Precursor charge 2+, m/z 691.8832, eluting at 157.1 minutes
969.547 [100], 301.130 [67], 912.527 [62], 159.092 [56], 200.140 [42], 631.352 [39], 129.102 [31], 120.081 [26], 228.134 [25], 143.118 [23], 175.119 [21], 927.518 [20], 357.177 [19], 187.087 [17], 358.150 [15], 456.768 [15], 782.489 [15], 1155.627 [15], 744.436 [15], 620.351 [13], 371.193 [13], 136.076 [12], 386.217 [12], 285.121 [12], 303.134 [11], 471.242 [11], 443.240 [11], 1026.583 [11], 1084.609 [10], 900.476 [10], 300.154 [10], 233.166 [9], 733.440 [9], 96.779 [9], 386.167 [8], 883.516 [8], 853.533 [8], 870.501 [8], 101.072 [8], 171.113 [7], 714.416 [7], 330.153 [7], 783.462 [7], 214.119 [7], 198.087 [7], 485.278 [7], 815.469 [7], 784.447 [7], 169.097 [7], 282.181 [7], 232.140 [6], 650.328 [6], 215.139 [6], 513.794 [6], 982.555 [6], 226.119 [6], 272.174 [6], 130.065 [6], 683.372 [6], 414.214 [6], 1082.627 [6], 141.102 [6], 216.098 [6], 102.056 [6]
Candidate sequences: {"(cam)-GIEVGHIFQLGR": 0.55}
Neutral mass: 1381.752 Da
What each peak is: y1 = 175.119; y2 = 232.140; y5 = 620.351; y6 = 733.440; y7 = 870.501; y8 = 927.518; y9 = 1026.583; y9^2 = 513.794; y10 = 1155.627; b2 = 228.134; b3 = 357.177; b6 = 650.328; a2 = 200.140; precursor-NH3^2 = 683.372; Q immonium = 101.072; E immonium = 102.056; F immonium = 120.081

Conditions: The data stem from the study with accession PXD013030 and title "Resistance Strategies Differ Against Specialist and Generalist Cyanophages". Conditions of this sample: organism: Synechococcus; treatment: cyanophage infection. Proteolysis: trypsin. Note that the data were acquired on Q Exactive with HCD fragmentation.